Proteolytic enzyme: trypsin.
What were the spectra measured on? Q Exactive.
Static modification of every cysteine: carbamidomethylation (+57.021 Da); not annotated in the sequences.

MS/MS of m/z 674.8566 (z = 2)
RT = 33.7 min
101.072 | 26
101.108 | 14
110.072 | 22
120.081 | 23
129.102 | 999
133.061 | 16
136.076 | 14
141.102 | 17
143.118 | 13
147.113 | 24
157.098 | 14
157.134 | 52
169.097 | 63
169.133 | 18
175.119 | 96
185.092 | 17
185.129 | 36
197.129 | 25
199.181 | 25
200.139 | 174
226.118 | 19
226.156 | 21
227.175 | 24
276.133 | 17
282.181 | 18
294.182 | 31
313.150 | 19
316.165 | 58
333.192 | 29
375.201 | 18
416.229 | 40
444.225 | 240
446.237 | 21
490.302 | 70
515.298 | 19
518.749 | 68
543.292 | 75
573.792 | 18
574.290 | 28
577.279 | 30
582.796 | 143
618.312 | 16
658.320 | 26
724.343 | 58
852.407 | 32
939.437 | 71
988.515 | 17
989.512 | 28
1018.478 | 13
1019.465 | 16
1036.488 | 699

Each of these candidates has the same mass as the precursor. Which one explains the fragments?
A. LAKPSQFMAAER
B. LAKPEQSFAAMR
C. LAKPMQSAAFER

LAKPSQFMAAER, candidate A. Matches among the b and y ions: 12 for A, 7 for B and 7 for C.

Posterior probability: 99%
Assignments: y9 (1036.488); y10^2 (582.796); y1 (175.119); y8 (939.437); y9^2 (518.749); y6 (724.343); a2 (157.134); b2 (185.129); y7 (852.407); y5 (577.279); imm Q (101.072); imm F (120.081); y4 (446.237); int(PSQ) (313.150); y10-H2O^2 (573.792); y3 (375.201); y9-NH3 (1019.465); y11^2 (618.312); imm K (101.108); y9-H2O (1018.478)